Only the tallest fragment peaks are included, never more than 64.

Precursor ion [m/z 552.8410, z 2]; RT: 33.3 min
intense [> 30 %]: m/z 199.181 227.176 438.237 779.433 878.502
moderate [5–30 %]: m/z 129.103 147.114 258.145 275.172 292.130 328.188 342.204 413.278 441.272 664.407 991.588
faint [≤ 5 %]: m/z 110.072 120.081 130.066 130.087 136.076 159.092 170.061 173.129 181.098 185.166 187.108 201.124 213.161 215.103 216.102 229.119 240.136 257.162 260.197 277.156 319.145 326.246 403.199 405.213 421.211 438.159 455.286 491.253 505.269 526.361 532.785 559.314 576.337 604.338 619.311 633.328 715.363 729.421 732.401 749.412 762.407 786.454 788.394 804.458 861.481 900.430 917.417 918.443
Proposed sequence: LIVDLIYQK
Match confidence: 0.99
Modifications: none
Precursor error: +7.6 ppm
Share of listed intensity explained: 87%
Bonds covered: 7 of 8
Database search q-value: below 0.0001
Species: Methanococcus maripaludis
Fragment matches:
| m/z | ion |
|---|---|
| 199.181 | a2 |
| 878.502 | y7 |
| 438.237 | y3 |
| 227.176 | b2 |
| 779.433 | y6 |
| 664.407 | y5 |
| 328.188 | internal IVD |
| 441.272 | b4 |
| 275.172 | y2 |
| 342.204 | internal DLI |
| 991.588 | y8 |
| 292.130 | internal YQ |
| 258.145 | y2-NH3 |
| 129.103 | y1-H2O |
| 413.278 | a4 |
| 147.114 | y1 |
| 257.162 | y2-H2O |
| 505.269 | internal DLIY |
| 185.166 | internal IV-CO |
| 215.103 | internal VD |
| 136.076 | imm. Y |
| 229.119 | internal DL |
| 861.481 | y7-NH3 |
| 405.213 | internal IYQ |
| 213.161 | internal IV |
| 201.124 | internal DL-CO |
| 130.087 | y1-NH3 |
| 421.211 | y3-NH3 |
| 762.407 | y6-NH3 |
| 326.246 | b3 |
| 277.156 | internal IY |
| 187.108 | internal VD-CO |

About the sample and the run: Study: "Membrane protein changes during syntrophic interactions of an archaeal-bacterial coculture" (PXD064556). Organisms in this study: Nitratidesulfovibrio vulgaris str. Hildenborough and Methanococcus maripaludis S2. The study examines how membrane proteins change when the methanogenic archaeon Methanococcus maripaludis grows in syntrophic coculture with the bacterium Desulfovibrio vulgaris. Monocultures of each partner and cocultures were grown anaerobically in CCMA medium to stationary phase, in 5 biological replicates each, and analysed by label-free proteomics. The sample: material: whole cells; medium: CCMA medium, anaerobic, 37 °C; time: stationary phase. Digestion was done with trypsin. Spectra from Orbitrap Exploris 480, fragmentation method HCD.